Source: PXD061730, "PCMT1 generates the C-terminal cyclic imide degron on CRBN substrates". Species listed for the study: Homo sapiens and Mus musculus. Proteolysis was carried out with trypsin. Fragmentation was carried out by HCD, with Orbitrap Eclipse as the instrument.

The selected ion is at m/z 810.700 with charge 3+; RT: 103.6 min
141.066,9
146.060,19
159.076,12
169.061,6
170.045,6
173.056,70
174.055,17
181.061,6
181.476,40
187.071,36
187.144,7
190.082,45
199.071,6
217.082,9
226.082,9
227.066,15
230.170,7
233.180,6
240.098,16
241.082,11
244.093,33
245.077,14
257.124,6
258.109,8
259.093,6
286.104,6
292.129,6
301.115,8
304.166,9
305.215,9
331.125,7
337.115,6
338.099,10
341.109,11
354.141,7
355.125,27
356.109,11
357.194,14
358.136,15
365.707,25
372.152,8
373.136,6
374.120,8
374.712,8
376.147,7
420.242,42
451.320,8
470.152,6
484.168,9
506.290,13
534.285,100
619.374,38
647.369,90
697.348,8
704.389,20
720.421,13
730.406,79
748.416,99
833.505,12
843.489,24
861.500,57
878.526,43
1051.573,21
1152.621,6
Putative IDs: {"(+304.21)-DNLTLW(+3.99)TSDQQDEEAGEGN": "90%"}
Modified residues: a TMTpro tag on the N-terminus and oxidation to kynurenine on W6
Calculated mass: 2429.0791 Da
Intensity explained: 76%
Backbone bonds with an ion: 9 of 18
Neutral mass: 2429.078 Da
Order taken from the database: S8-A15, G16-E17, G18-N19
Interpreted peaks:
| m/z | ion |
|---|---|
| 159.08 | internal GE-CO |
| 169.06 | internal GE-H2O |
| 173.06 | y2-NH3 |
| 187.07 | internal GE |
| 190.08 | y2 |
| 217.08 | internal DE-CO |
| 227.07 | internal DE-H2O |
| 240.10 | internal EAG-H2O |
| 241.08 | internal EE-H2O |
| 244.09 | internal DQ |
| 245.08 | internal DE |
| 257.12 | internal QQ |
| 258.11 | internal EAG |
| 259.09 | internal EE |
| 292.13 | internal W(+3.99)T |
| 301.12 | y3-H2O |
| 304.17 | internal LW(+3.99) |
| 305.22 | intact tag |
| 331.13 | internal SDQ |
| 355.13 | internal QDE-H2O |
| 356.11 | internal DEE-H2O |
| 358.14 | y4-H2O |
| 372.15 | internal DQQ |
| 373.14 | internal QDE |
| 374.12 | internal DEE |
| 376.15 | y4 |
| 420.24 | b1 |
| 506.29 | a2 |
| 534.29 | b2 |
| 619.37 | a3 |
| 647.37 | b3 |
| 720.42 | a4 |
| 730.41 | b4-H2O |
| 748.42 | b4 |
| 833.51 | a5 |
| 843.49 | b5-H2O |
| 861.50 | b5 |
| 1051.57 | b6 |
| 1152.62 | b7 |